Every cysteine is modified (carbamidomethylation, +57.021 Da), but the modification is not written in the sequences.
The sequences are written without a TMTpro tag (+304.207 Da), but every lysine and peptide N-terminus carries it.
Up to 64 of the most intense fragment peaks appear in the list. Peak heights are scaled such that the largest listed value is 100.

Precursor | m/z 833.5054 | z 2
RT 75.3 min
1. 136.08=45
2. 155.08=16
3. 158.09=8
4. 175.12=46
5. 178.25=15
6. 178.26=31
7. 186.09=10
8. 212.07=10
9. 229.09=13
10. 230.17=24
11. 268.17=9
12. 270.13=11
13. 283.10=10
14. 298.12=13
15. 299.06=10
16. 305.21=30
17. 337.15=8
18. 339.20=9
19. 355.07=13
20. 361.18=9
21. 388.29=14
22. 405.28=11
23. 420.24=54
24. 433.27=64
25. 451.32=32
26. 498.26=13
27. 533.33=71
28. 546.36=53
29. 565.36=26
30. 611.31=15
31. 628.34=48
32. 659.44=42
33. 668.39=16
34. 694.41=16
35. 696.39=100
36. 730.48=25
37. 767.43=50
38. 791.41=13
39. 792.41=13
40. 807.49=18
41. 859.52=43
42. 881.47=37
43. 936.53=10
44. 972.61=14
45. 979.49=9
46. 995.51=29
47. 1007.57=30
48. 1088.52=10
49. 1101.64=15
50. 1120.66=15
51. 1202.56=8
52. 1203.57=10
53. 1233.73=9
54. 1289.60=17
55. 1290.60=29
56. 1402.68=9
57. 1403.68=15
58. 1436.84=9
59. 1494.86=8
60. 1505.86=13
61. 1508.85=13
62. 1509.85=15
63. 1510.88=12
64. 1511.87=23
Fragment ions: {"451.32": "y1", "565.36": "y2", "694.41": "y3", "807.49": "y4", "936.53": "y5", "1007.57": "y6", "1120.66": "y7", "1233.73": "y8", "433.27": "b1", "546.36": "b2", "659.44": "b3", "730.48": "b4", "859.52": "b5", "972.61": "b6", "1101.64": "b7", "405.28": "a1", "305.21": "cleaved tag"}
Likeliest peptide: QLIAELENK, probability 0.99
Modified residues: only the fixed ones
Formula: C62[13C]14H130N14[15N]4O22
Explained intensity: 32%
Bonds covered: 8 of 8
Measured neutral mass: 1664.996 Da
Residues the ladder does not order: none

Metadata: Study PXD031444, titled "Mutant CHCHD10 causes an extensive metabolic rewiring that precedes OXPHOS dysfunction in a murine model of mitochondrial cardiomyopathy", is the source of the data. The sample originates from Mus musculus. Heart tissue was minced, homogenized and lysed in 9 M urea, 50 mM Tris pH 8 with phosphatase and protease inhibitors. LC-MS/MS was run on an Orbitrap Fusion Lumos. Sample conditions: material: heart. The proteins had been digested by trypsin. How were the spectra acquired? On Orbitrap Fusion Lumos, using HCD.